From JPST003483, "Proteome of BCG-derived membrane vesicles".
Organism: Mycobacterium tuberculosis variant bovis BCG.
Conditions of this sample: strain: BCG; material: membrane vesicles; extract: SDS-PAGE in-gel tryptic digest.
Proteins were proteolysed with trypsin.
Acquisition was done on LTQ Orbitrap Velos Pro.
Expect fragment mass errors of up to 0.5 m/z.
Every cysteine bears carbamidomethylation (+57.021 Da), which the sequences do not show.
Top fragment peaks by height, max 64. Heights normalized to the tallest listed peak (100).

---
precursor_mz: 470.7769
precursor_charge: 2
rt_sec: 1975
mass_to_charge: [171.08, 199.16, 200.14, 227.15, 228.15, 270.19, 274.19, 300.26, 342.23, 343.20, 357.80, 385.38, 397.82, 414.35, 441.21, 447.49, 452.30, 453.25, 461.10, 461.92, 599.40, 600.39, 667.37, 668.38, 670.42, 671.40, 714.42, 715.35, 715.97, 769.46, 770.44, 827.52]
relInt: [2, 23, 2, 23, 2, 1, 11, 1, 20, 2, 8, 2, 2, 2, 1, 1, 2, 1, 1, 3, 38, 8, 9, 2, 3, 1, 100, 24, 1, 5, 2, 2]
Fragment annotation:
274.19	y2
599.40	y5
714.42	y6
357.80	y6 2+
827.52	y7
414.35	y7 2+
227.15	b2
342.23	b3
667.37	b6
199.16	a2
461.92	precursor-H2O 2+
600.39	y5 isotope
668.38	b6 isotope
715.35	y6 isotope
Possible sequences:
* LIDPLDVR: almost certain
Mass error: +0.3 ppm; Matched intensity: 89%; Bonds covered: 4 of 7; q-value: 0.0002; Measured neutral mass: 939.539 Da